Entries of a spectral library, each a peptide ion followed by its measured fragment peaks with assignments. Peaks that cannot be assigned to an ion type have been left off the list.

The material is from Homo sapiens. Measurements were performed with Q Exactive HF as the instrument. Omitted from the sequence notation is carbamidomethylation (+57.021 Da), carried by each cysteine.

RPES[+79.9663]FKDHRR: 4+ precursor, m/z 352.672
110.072 40 immonium H
112.087 16 immonium R-NH3
120.081 8 immonium F
175.119 50 y1
226.130 15 y3-NH3²⁺
234.643 100 y3²⁺
254.161 22 b2
383.202 8 b3
421.712 12 b7-H3PO4²⁺
566.278 6 y4-NH3
599.295 11 b5-H3PO4
Match confidence: 0.99